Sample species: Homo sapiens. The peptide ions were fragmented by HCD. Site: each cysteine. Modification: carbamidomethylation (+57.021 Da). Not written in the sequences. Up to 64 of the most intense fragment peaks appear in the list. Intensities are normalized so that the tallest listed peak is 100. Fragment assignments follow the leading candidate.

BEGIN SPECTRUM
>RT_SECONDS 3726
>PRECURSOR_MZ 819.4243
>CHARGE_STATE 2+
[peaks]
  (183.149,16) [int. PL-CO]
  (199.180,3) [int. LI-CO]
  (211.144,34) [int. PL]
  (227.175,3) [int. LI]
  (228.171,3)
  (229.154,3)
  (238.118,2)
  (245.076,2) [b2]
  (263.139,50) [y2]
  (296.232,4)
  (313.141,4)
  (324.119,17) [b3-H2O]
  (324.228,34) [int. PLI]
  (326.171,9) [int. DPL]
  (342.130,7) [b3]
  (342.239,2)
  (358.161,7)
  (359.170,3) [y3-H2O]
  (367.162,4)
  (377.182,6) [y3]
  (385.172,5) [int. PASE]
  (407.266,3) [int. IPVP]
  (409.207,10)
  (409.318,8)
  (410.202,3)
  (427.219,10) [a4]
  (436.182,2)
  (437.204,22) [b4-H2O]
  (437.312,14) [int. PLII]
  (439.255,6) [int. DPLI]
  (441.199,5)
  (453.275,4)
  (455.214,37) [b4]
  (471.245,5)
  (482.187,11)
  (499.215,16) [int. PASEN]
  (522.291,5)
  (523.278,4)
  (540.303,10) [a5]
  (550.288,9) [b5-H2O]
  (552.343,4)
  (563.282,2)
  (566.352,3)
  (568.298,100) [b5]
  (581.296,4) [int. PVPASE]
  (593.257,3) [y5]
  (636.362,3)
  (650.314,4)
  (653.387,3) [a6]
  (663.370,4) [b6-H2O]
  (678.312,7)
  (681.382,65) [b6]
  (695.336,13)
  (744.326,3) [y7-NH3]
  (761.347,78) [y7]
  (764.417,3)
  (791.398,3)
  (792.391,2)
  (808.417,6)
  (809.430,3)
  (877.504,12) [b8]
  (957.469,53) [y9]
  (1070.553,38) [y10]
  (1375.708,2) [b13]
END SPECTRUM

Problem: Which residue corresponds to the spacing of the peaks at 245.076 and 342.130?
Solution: For a gap of 97.054, the match is proline (P), with residue mass 97.053.

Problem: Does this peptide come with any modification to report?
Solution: No modifications to list.

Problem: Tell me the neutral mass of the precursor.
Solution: In daltons, 1636.834, from (m/z − 1.00728) × 2.

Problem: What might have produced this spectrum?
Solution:
- EDPLIIPVPASENPF | very high